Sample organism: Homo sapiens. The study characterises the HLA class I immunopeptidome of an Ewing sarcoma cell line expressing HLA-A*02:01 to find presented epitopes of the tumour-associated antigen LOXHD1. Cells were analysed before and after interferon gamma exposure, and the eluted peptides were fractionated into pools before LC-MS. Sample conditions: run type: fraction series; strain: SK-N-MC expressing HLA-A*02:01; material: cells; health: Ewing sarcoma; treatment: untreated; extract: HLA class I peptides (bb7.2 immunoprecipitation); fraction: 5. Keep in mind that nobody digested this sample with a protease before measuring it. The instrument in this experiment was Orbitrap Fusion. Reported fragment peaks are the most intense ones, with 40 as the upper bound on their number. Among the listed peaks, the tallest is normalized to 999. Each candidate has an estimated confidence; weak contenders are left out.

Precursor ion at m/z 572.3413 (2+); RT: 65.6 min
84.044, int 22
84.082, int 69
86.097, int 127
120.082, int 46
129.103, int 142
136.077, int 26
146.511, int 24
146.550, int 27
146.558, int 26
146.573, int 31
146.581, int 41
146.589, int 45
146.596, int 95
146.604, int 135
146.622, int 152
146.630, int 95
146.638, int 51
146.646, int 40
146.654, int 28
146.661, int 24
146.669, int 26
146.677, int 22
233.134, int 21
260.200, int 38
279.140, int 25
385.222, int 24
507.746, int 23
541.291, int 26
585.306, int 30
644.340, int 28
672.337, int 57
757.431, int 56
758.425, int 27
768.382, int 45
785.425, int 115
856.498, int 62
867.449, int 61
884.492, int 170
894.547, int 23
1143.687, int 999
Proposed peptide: RLDAESLVKL, almost certain, 99%
Mods: none
Chemical formula: C50H90N14O16
Theoretical neutral mass: 1142.6659 Da
Bonds covered: 5 of 9
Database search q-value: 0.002
Source protein: Huntingtin (HTT, P42858)
Neutral mass: 1142.668 Da
Order not fixed by the main ion series: R1-D3, A4-E5, K9-L10
Marked peaks: precursor 1143.687, b8 884.492, immonium L/I 86.097, b7 785.425, immonium K-NH3 84.082, a8 856.498, b6 672.337, a7 757.431, y2 260.200, b5 585.306, a6 644.340, b3 385.222, immonium E-H2O 84.044